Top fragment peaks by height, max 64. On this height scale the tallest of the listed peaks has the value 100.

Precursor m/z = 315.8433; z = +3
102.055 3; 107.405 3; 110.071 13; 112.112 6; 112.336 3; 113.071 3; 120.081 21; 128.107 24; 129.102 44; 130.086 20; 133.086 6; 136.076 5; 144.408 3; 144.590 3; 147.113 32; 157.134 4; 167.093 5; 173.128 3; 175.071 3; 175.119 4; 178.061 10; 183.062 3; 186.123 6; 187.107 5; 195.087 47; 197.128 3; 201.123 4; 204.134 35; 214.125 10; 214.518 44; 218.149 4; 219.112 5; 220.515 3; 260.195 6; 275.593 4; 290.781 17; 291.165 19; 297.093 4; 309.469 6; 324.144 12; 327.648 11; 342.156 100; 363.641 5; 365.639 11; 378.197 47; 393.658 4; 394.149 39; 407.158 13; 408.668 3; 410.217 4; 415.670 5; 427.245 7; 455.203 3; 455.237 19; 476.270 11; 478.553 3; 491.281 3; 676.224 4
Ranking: {"GHFLLSSGK": "99%"}
PTMs: none
Molecular formula: C43H68N12O12
Theoretical neutral mass: 944.5080 Da
Mass error: +0.1 ppm
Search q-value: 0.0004
Neutral mass: 944.508 Da
Order not fixed by the main ion series: G1-H2
Peak labels:
110.071 immonium H
120.081 immonium F
129.102 y1-H2O
130.086 y1-NH3
147.113 y1
167.093 a2
173.128 int. LS-CO
175.071 int. SS
186.123 y2-H2O
187.107 y2-NH3
195.087 b2
201.123 int. LS
204.134 y2
291.165 y3
324.144 b3-H2O
342.156 b3
378.197 y4
427.245 a4
455.237 b4
491.281 y5

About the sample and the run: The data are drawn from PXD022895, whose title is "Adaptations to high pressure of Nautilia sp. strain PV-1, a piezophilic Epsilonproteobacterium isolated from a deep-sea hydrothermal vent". The sample was prepared from Nautilia sp. PV-1. Recorded for this sample: strain: PV-1; material: cells; genome: NZ_CP026530. The sample was digested using trypsin. Measurements were performed with Q Exactive HF as the instrument.